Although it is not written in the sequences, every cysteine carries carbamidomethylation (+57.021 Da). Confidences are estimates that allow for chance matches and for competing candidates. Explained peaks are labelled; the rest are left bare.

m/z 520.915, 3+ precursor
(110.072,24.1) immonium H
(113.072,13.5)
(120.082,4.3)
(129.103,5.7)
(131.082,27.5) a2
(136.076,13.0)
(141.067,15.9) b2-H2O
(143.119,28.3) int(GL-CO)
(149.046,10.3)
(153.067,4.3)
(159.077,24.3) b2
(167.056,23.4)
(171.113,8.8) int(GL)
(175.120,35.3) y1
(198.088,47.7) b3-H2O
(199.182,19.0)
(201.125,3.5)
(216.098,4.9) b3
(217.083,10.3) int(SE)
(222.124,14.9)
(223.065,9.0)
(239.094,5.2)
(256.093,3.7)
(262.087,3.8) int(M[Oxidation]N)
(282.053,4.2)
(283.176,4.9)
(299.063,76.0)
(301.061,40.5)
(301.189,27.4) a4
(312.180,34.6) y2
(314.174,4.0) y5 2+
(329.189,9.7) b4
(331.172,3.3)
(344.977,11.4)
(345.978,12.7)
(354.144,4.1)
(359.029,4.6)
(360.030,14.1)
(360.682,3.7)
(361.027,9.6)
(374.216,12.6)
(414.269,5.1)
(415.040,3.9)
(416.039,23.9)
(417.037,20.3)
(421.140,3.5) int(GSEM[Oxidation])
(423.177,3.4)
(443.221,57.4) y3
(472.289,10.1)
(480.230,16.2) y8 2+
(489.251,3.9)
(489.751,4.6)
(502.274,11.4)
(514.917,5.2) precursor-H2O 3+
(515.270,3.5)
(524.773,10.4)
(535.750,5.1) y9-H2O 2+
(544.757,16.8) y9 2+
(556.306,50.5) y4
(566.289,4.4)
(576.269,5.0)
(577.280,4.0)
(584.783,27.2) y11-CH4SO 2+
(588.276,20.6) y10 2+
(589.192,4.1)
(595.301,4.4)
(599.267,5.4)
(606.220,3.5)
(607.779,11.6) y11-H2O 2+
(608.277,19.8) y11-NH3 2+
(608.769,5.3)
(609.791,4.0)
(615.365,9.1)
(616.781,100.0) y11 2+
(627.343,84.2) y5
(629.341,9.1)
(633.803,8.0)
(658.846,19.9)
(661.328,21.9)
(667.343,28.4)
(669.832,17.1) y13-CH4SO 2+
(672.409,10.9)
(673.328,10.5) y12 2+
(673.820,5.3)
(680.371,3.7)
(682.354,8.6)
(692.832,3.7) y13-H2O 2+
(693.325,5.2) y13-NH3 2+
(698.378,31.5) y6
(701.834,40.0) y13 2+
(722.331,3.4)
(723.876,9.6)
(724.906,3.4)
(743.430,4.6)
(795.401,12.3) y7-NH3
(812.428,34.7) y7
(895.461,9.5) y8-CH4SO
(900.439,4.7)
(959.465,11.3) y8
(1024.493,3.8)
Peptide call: GTGLGSEM[Oxidation]NAALMHR
ID confidence: almost certain
Other possibilities: none in contention
Theoretical neutral mass: 1559.7184 Da
Intensity explained: 59%
From protein: GRB2-related adapter protein 2 (GRAP2, O75791)
Position in protein: 245-259

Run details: The material is from Homo sapiens. The experiment used HCD for fragmentation.